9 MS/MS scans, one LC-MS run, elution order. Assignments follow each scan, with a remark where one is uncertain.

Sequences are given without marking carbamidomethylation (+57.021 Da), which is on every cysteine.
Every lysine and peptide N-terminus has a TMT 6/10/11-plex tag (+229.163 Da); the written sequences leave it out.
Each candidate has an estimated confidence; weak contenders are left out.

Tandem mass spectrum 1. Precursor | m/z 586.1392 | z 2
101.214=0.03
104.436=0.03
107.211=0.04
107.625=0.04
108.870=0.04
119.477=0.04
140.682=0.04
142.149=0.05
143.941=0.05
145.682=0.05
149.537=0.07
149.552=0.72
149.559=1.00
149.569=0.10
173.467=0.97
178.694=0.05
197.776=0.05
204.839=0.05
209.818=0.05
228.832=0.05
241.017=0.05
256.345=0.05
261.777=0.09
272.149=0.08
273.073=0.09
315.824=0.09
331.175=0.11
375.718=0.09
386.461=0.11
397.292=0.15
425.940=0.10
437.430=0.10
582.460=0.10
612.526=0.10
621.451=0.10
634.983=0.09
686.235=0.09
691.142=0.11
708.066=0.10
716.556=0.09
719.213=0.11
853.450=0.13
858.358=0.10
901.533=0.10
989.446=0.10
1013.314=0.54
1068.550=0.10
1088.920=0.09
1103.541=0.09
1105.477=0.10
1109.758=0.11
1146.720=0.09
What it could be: no peptide assigned

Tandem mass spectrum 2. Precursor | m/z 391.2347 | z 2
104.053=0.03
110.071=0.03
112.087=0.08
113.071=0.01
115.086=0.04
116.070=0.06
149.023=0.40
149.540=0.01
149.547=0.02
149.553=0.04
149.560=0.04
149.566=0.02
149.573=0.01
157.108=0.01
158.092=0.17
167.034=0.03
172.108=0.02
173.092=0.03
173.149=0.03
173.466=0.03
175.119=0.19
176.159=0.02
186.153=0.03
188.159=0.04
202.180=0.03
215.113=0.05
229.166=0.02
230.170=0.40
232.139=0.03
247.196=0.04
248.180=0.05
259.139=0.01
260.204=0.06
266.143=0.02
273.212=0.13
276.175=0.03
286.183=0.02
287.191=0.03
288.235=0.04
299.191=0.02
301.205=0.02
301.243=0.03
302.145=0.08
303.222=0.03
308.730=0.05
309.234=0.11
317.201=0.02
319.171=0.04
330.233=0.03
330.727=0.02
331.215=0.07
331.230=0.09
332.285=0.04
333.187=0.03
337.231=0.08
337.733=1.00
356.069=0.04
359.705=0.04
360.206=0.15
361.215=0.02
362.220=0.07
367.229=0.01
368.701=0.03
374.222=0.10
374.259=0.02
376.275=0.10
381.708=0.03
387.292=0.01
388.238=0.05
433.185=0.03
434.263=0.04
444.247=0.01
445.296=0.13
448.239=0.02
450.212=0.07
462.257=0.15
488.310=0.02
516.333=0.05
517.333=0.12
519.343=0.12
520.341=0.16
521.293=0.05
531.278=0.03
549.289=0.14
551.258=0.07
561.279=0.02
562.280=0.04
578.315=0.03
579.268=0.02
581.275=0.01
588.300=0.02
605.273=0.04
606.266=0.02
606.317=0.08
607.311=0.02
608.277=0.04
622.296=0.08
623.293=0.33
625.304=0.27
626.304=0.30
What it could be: no reliable match

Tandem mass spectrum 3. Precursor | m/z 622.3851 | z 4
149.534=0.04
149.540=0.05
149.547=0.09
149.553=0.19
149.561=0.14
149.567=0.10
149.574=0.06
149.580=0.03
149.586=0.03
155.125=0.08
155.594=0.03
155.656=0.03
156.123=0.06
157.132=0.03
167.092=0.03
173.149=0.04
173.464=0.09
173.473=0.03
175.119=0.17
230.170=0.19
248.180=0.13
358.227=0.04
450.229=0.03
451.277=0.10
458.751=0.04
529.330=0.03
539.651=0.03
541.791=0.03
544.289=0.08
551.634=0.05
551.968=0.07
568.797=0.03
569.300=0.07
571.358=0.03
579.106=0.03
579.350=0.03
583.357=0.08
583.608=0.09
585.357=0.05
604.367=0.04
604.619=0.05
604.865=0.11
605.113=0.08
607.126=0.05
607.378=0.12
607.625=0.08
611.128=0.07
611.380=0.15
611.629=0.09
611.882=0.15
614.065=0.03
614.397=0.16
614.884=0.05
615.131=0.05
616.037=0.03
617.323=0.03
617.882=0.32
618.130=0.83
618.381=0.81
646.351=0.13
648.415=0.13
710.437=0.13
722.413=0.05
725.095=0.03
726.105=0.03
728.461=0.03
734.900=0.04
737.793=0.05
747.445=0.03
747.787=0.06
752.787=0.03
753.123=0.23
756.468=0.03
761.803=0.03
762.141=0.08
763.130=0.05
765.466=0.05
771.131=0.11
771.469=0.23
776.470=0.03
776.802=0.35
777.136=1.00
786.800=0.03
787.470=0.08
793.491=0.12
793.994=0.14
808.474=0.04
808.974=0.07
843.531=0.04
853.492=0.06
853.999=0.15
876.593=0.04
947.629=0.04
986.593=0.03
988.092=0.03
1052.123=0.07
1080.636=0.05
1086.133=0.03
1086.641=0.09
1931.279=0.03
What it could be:
1) QGEKPQKKPVSSTR | uncertain
Marked peaks: y1 (175.119), y4 (450.229), y6 (646.351), y10²⁺ (793.491), y10³⁺ (529.330), y11³⁺ (648.415), y13³⁺ (710.437), b1 (358.227), b3 (544.289), b4²⁺ (451.277), b8³⁺ (614.397), b12³⁺ (737.793), b13³⁺ (771.469), p-H2O⁴⁺ (617.882), p-NH3⁴⁺ (618.130), cleaved tag (230.170), p-NH3⁴⁺+i (618.381), y10²⁺+i (793.994)

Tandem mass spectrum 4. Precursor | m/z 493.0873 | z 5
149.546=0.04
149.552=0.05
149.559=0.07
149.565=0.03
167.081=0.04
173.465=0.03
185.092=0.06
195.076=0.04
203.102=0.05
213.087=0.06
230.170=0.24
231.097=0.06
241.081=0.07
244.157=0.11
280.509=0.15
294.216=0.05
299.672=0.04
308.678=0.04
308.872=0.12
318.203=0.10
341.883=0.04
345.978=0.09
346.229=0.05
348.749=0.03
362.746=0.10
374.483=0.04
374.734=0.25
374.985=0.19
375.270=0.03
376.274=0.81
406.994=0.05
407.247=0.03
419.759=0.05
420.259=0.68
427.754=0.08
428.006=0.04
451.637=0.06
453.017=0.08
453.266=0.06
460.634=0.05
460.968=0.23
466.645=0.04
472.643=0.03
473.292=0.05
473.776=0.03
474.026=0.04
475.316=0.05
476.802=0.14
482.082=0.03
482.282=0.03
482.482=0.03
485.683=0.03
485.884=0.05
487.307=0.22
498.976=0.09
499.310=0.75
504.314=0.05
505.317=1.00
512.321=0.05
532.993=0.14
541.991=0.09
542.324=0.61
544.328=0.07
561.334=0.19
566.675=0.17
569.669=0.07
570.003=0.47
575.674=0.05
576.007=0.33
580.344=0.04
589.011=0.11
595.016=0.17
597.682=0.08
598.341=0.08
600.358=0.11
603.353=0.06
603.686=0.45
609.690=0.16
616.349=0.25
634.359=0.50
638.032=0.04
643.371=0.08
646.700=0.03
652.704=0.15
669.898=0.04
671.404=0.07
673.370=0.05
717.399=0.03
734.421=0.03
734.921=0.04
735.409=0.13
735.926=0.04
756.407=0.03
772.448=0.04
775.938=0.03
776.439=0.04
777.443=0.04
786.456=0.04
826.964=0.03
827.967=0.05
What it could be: unassigned

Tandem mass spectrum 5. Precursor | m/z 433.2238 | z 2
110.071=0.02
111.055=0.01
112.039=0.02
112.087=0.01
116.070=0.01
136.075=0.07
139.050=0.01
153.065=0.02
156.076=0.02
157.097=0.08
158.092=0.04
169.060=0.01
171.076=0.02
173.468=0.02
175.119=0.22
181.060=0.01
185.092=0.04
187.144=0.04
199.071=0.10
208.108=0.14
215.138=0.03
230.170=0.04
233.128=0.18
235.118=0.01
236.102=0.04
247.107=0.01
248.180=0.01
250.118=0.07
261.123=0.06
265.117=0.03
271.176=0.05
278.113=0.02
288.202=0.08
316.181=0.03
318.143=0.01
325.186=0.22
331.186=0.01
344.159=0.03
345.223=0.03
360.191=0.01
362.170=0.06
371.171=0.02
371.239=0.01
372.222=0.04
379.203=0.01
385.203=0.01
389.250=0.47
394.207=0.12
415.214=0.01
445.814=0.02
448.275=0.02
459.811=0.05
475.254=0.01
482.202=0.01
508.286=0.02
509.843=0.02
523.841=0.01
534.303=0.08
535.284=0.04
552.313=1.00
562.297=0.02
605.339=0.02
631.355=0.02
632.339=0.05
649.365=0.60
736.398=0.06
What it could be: unidentified

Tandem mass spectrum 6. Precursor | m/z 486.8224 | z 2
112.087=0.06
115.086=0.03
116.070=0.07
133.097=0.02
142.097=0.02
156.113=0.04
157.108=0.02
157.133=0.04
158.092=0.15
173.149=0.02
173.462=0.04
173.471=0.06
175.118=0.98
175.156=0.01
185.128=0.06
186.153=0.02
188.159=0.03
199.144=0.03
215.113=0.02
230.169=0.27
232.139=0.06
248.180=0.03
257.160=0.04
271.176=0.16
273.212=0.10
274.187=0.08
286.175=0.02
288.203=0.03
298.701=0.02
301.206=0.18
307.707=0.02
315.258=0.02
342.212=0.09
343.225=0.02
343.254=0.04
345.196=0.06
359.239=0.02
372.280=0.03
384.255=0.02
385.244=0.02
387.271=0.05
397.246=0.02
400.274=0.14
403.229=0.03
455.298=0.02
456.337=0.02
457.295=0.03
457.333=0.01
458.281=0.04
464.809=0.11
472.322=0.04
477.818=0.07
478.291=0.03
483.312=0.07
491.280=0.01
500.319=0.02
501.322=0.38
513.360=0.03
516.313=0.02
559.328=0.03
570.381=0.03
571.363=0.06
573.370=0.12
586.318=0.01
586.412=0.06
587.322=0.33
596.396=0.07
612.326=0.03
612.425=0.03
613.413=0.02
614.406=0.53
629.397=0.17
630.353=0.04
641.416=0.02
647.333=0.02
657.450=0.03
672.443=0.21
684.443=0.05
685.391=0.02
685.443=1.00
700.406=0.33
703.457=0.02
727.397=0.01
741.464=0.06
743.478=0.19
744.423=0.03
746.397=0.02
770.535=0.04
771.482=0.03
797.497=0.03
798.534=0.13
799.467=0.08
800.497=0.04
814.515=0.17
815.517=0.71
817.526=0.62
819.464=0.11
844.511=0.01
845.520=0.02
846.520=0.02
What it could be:
1) AVTLAIR | uncertain
2) AVTIAIR | uncertain
These differ only by I and L, which have the same mass.
Marked peaks for the first candidate: y1 (175.118), y2 (288.203), y3 (359.239), y4 (472.322), y5 (573.370), y6 (672.443), b1 (301.206), b2 (400.274), b3 (501.322), b4 (614.406), b5 (685.443), b6 (798.534), y1-H2O (157.108), y1-NH3 (158.092), y2-NH3 (271.176), y3-NH3 (342.212), y4-NH3 (455.298), b3-H2O (483.312), b4-H2O (596.396), a1 (273.212), a2 (372.280), a4 (586.412), a5 (657.450), a6 (770.535), p-H2O²⁺ (477.818), int(LA-CO) (157.133), int(LA) (185.128), int(TLA) (286.175), int(VTLA) (385.244), R-NH3 immonium (112.087), cleaved tag (230.169)

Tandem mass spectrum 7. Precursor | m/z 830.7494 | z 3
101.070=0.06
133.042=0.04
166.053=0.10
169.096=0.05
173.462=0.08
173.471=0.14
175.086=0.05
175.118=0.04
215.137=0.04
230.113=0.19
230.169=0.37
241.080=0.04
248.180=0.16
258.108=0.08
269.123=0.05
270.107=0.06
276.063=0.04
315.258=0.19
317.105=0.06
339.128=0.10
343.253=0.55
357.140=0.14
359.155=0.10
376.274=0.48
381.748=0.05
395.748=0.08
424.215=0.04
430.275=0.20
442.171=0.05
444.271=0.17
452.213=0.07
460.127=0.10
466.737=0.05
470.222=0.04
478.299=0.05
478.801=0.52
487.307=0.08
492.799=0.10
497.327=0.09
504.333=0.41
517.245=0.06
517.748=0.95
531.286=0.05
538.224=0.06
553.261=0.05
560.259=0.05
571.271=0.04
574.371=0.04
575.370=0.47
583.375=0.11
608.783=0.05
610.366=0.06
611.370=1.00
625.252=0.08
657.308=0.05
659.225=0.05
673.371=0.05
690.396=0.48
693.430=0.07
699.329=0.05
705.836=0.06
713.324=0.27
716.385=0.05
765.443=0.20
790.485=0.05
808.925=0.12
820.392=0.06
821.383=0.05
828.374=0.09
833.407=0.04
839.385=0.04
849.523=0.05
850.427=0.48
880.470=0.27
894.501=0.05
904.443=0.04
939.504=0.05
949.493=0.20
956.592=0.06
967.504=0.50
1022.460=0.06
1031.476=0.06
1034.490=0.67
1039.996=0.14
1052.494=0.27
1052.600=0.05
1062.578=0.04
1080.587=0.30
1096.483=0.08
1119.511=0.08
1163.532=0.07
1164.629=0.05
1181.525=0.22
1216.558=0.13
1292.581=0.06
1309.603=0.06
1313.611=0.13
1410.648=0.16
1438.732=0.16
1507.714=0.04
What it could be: unassigned

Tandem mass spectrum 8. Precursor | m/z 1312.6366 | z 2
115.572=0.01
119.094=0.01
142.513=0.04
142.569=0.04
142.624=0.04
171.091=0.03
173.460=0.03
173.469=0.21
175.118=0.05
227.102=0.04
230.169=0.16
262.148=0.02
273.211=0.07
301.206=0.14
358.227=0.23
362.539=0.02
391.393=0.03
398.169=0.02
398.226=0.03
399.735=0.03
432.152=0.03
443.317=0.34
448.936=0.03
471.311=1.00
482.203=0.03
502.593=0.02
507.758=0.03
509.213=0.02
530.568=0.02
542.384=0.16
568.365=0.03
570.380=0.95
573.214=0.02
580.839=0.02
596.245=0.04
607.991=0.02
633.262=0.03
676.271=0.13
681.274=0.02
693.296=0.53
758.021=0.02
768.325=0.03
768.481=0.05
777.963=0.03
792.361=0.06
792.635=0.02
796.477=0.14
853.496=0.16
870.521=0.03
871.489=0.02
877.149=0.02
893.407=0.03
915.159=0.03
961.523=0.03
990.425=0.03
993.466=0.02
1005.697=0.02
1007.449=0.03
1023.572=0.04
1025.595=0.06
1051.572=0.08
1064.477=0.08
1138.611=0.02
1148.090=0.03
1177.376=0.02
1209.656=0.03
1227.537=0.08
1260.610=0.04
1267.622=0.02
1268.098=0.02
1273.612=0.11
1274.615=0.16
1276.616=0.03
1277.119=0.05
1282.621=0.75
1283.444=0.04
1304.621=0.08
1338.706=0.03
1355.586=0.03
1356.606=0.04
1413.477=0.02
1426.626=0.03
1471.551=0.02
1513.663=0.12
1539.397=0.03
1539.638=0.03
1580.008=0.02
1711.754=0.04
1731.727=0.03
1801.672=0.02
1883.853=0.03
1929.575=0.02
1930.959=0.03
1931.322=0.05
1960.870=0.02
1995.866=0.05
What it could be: unknown

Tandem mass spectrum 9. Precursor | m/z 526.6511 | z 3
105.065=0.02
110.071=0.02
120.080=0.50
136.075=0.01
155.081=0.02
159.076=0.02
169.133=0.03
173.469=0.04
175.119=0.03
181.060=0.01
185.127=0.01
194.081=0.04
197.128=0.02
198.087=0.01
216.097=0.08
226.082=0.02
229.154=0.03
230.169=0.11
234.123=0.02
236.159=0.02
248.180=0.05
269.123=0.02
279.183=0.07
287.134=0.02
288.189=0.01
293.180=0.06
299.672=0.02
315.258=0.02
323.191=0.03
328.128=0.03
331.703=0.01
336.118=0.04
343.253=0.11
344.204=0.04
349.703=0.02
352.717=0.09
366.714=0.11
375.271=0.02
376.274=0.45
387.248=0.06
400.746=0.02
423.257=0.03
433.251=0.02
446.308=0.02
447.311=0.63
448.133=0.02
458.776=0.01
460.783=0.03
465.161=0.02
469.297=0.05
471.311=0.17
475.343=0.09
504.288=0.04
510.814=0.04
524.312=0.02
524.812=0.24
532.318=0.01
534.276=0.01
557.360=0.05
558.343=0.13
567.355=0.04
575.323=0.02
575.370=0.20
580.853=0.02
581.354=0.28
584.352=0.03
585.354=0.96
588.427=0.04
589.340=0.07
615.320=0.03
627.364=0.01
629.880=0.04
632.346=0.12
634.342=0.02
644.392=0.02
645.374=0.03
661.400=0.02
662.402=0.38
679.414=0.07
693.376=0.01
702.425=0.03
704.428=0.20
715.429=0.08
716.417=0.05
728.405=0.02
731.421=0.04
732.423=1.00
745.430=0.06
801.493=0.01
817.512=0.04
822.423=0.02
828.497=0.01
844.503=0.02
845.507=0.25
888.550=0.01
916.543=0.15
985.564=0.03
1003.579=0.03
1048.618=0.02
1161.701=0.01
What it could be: unassigned

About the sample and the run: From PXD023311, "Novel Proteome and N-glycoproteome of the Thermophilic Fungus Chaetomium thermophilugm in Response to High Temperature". Material from Thermochaetoides thermophila was analysed. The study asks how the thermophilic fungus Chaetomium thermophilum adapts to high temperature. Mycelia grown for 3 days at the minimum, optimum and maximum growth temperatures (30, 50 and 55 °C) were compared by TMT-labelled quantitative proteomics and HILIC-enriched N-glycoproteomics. Sample conditions: strain: CGMCC 3.17990; material: mycelium; medium: CCM medium; time: 3 days growth; temperature: 30, 50 and 55 °C mixed in one TMT set; fraction: 10. Protein cleavage by trypsin. Which instrument and fragmentation? Q Exactive Plus and HCD.